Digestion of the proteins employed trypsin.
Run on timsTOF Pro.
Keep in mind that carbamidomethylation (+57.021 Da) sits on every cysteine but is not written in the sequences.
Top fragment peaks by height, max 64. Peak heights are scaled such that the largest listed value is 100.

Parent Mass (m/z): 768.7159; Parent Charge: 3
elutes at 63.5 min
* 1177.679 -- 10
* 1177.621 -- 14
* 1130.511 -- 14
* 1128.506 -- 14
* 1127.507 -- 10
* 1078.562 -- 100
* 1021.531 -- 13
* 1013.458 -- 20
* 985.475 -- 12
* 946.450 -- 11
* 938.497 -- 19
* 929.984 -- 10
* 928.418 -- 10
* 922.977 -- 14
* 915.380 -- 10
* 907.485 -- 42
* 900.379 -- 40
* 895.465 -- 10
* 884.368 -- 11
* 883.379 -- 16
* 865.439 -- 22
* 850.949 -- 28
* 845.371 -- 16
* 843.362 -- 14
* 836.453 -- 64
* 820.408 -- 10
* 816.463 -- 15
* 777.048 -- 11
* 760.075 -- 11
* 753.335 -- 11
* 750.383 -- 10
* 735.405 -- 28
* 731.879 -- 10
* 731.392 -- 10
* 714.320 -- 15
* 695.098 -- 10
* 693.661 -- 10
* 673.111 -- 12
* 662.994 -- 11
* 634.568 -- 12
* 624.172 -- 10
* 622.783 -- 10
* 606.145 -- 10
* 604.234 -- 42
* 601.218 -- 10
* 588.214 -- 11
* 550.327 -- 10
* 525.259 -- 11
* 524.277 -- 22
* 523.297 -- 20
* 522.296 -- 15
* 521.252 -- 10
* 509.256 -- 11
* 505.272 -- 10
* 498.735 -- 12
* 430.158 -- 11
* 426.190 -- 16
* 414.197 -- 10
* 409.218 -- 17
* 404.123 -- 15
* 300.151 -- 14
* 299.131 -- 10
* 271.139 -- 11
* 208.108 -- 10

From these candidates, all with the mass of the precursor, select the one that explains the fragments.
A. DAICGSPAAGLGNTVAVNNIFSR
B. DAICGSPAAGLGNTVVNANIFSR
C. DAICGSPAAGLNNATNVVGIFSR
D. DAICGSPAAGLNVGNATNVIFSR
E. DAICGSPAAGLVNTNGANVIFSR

Best fit: D

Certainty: 0.99
Ion assignments:
1078.562,y10
836.453,y7
604.234,b6
907.485,y8
900.379,b10
850.949,y17 2+
735.405,y6
524.277,internal PAAGLN
1013.458,b11
409.218,y3
522.296,y4
1177.621,y11
922.977,y19 2+
300.151,b3
843.362,b9
1021.531,y9
271.139,internal NVG
505.272,y4-NH3
1127.507,b12
731.392,y14 2+